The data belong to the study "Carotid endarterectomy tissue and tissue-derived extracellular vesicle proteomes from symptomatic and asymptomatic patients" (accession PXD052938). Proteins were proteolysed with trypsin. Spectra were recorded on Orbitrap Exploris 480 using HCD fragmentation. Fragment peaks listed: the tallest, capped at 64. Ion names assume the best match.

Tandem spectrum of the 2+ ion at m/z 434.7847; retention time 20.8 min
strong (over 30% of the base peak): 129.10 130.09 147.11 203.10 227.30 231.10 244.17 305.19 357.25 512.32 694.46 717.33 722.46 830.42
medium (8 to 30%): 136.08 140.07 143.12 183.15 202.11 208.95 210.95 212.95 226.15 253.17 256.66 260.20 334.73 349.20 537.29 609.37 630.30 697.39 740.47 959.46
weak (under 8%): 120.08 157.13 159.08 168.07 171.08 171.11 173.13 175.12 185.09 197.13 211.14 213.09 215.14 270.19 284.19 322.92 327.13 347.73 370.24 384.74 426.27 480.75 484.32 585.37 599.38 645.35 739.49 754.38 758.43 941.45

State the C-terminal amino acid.
It is lysine (K).

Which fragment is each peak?
y(1)-18 129.10; y(1)-17 130.09; y(1) 147.11; b(2)-17 253.17; b(4)(2+) 256.66; y(2) 260.20; b(2) 270.19; b(5)(2+) 305.19; y(3) 357.25; precursor-17(2+) 426.27; a(4) 484.32; b(4) 512.32; y(5) 599.38; b(5) 609.37; a(6) 694.46; b(6) 722.46

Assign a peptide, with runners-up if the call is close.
{"LRLEPLK": "strong, 90%"}

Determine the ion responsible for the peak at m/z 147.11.
m/z 147.11 corresponds to y(1), i.e. the last residue (K), charge 1+.

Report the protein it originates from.
Apolipoprotein B-100 (APOB, P04114), residues 1814 to 1820.